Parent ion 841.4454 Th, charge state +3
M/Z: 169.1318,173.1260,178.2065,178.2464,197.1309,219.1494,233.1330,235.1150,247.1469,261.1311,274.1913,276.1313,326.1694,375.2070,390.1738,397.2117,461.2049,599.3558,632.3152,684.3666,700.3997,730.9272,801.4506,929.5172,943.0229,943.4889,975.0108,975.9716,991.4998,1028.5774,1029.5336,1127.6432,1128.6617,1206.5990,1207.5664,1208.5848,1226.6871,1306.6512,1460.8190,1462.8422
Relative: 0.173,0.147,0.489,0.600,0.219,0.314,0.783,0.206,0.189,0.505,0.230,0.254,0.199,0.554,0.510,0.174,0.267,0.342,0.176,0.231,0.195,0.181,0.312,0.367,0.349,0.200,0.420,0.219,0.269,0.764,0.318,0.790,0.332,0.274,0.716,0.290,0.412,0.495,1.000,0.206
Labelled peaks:
y2 274.1913
y5 599.3558
y6 700.3997
y7 801.4506
y8 929.5172
y9 1028.5774
y10 1127.6432
y11 1226.6871
y13 1460.8190
y13²⁺ 730.9272
y18²⁺ 975.0108
b2 261.1311
b3 390.1738
b4 461.2049
y18-CH4SO²⁺ 943.0229
b2-CH4SO 197.1309
b4-CH4SO 397.2117
a2 233.1330
Candidates:
- M(+15.99)LEALGM(+15.99)GNLPHVVVQTTPVEVR 0.99
Modifications: oxidation on M1 and oxidation on M7 | Chemical formula: C109H184N30O34S2 | Explained intensity: 53% | Bond coverage: 13 of 22 | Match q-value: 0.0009 | Precursor neutral mass: 2521.314 Da

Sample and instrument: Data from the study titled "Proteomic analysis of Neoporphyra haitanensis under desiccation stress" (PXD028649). In terms of species, the sample is from Pyropia haitanensis. Sample conditions: material: thalli; treatment: hydrated (control). Proteins were digested with trypsin. Spectra were acquired by HCD fragmentation; the instrument was Orbitrap Fusion Lumos.